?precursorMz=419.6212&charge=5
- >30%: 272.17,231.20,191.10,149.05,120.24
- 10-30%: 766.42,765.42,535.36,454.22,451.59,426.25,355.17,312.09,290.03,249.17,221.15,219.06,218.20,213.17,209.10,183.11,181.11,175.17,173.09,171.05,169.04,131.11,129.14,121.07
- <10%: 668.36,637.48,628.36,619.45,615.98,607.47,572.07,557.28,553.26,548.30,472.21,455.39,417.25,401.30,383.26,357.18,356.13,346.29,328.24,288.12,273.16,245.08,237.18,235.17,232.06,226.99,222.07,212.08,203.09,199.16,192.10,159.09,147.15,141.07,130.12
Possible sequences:
* AFAPTFAASAEKHPDVVHAK, 99%
Modifications: none; Formula: C96H144N26O27; Monoisotopic mass: 2093.0694 Da; Share of listed intensity explained: 39%; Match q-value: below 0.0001; Stretches of unproven order: A1-F2, P4-S9, A10-H13
Fragment assignments: {"120.24": "Imm-F", "147.15": "y1+", "191.10": "a2+", "218.20": "y2+", "219.06": "b2+", "272.17": "b3-H2O+", "290.03": "b3+", "355.17": "y3+", "383.26": "y7++", "454.22": "y4+", "455.39": "y4+ isotope", "553.26": "y5+", "615.98": "y11++", "668.36": "y6+", "765.42": "y7+"}

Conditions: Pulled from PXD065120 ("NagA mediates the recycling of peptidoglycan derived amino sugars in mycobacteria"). Source organism: Mycolicibacterium smegmatis. Experimental condition: material: whole cells; medium: Middlebrook 7H9; time: mid-exponential phase (OD600 0.8); genotype: nagA deletion mutant. Cleaved with trypsin. Data were collected on Orbitrap Fusion. Fragment masses are of low resolution, good to about 0.5 m/z.